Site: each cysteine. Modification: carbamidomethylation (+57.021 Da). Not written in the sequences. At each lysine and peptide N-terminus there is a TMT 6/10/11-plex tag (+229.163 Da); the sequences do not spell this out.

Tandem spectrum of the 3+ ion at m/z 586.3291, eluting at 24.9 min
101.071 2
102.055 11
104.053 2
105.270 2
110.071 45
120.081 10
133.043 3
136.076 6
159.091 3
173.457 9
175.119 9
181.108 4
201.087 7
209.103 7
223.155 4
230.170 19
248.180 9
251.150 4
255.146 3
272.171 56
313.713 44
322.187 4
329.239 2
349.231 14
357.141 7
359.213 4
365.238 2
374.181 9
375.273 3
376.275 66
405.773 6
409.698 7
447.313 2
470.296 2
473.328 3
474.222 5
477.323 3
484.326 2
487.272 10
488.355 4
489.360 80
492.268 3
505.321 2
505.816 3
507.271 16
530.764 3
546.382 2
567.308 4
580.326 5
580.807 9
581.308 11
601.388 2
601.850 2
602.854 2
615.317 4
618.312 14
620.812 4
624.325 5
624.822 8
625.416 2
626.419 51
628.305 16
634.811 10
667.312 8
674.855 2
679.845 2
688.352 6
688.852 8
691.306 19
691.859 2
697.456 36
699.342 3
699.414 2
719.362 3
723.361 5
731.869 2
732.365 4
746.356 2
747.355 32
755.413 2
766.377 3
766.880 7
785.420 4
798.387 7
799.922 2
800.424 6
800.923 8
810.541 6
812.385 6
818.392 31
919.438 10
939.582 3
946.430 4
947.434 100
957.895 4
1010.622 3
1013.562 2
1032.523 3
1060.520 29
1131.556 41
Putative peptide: EQMEAEIAHLK
P(correct): 0.99
Modified residues: only the fixed ones
Chemical formula: C71[13C]8H131N17[15N]2O23S
Calculated mass: 1755.9595 Da
Error: +3.4 ppm
Share of listed intensity explained: 66%
Bond coverage: 10 of 10
Organism: Homo sapiens
Annotated peaks: 947.434 b6; 489.360 y2; 376.275 y1; 626.419 y3; 110.071 imm. H; 313.713 y3²⁺; 1131.556 b8; 697.456 y4; 747.355 b4; 818.392 b5; 1060.520 b7; 230.170 cleaved tag; 618.312 b3; 349.231 y4²⁺; 102.055 imm. E; 487.272 b2; 634.811 b9²⁺; 919.438 a6; 209.103 int AH; 201.087 int EA; 810.541 y5; 405.773 y5²⁺; 580.326 precursor-H2O³⁺; 359.213 b1; 181.108 int AH-CO; 223.155 int HL-CO; 322.187 int IAH; 251.150 int HL; 1032.523 a7; 505.816 y7²⁺; 939.582 y6; 719.362 a4; 1010.622 y7; 104.053 imm. M; 470.296 y6²⁺; 101.071 imm. Q

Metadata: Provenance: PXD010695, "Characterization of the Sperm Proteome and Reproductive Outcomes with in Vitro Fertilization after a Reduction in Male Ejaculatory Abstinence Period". Sample species: Homo sapiens. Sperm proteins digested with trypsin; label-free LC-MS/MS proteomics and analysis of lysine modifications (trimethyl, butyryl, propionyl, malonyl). The sample: material: sperm from semen; clinical group: normal. The peptides come from proteins digested with trypsin. Acquisition: HCD on Orbitrap Fusion.